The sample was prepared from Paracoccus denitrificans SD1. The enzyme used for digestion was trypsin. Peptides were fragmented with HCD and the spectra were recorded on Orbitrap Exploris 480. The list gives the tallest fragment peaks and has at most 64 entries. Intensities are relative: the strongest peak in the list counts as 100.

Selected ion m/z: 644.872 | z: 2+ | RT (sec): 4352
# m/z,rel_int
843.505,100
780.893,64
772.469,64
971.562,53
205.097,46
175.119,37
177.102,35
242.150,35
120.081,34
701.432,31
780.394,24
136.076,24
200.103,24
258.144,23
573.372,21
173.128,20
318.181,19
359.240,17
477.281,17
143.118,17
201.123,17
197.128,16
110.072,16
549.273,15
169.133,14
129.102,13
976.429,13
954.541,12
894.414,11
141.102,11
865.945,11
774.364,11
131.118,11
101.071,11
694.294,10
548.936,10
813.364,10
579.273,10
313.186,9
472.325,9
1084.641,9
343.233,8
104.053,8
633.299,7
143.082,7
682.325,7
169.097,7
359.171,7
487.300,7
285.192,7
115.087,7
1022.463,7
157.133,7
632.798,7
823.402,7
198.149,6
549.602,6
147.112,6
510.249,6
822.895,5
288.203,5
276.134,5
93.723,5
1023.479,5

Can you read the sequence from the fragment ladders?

The uncharged mass of the precursor at m/z 644.872 (2+) is 1287.729 Da.

y ladder (C-terminus first), start = water + proton (19.018):
y1 175.119: +156.101 = R
y2 288.203: +113.084 = L/I
y3 359.240: +71.037 = A
y4 472.325: +113.085 = L/I
y5 573.372: +101.047 = T
y6 701.432: +128.060 = Q
y7 772.469: +71.037 = A
y8 843.505: +71.036 = A
y9 971.562: +128.057 = Q
y10 1084.641: +113.079 = L/I
Subtracting the last y ion from MH+: 204.10 = a gap (could be F + G, in either order)

b ions, from the N-terminus, starting at a proton (1.007):
b2 205.097: +204.090 = a gap (could be F + G, in either order)
b3 318.181: +113.084 = L/I

That gives <204.090>LQAAQTLALR; these steps do not settle the rest. Leu and Ile weigh the same, so both are written L.

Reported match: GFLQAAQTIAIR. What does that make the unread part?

The gap of 204.090 is GF, calculated 204.090.
Peptide mass: 1287.730 Da (calculated).

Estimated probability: 0.99
What each peak is: 101.07 (imm. Q), 115.09 (int(AA-CO)), 120.08 (imm. F), 143.08 (int(AA)), 175.12 (y(1)), 177.10 (a(2)), 200.10 (int(QA)), 205.10 (b(2)), 242.15 (int(LQ)), 288.20 (y(2)), 313.19 (int(LQA)), 318.18 (b(3)), 359.24 (y(3)), 472.33 (y(4)), 477.28 (y(9)-H2O²⁺), 573.37 (y(5)), 701.43 (y(6)), 772.47 (y(7)), 843.51 (y(8)), 954.54 (y(9)-NH3), 971.56 (y(9)), 1084.64 (y(10))